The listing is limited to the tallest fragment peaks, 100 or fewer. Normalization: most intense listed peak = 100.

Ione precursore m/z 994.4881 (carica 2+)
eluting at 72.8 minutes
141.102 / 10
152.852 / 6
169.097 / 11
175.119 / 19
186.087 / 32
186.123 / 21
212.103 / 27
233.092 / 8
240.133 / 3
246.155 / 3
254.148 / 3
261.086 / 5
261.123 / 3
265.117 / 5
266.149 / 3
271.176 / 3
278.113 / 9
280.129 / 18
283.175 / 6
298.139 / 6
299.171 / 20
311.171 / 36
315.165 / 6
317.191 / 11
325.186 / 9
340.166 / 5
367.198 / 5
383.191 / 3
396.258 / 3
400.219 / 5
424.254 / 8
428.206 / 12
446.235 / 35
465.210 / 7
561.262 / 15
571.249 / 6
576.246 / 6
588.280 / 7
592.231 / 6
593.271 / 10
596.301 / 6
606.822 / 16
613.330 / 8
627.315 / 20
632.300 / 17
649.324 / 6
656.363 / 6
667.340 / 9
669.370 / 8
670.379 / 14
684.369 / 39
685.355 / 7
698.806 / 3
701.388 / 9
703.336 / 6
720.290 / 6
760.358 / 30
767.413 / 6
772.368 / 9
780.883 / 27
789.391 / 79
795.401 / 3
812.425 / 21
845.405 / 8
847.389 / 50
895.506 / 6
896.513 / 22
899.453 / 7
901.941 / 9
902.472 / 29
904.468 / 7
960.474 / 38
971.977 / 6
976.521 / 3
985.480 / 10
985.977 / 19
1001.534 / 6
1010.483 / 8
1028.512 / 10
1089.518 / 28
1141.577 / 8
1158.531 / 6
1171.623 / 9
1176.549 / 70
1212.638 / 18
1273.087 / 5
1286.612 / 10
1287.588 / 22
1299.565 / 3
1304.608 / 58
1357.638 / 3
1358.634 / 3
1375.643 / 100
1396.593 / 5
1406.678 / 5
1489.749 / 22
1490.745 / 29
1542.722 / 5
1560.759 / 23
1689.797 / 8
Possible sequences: {"ANLEK(cam)AQSELSGAADEAAR": 0.90}
Molecular formula: C80H134N26O33
Monoisotopic mass: 1986.9607 Da
Error: +0.5 ppm
Bonds covered: 17 of 18
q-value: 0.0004
Organism: Mus musculus
Order not fixed by the main ion series: A1-N2
Marked peaks:
y1 175.119
y2 246.155
y3 317.191
y4 446.235
y5 561.262
y6 632.300
y7 703.336
y8 760.358
y9 847.389
y10 960.474
y11 1089.518
y12 1176.549
y13 1304.608
y14 1375.643
y15 1560.759
y15^2 780.883
y16 1689.797
y16^2 845.405
y17^2 901.941
b2 186.087
b3 299.171
b5 613.330
b6 684.369
b7 812.425
b8 899.453
b10 1141.577
y12-H2O 1158.531
y13-NH3 1287.588
y14-H2O 1357.638
y15-NH3^2 772.368
b5-NH3 596.301
b6-NH3 667.340
b7-NH3 795.401
b9-H2O 1010.483
a3 271.176
prec-H2O^2 985.480
prec-NH3^2 985.977
internal EK(cam) 315.165
y14-H2O iso1 1358.634

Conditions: The sample was sourced from Mus musculus. Enzymatic digestion was performed using trypsin. The peptide ions were fragmented by HCD; the mass spectrometer was Q Exactive Plus.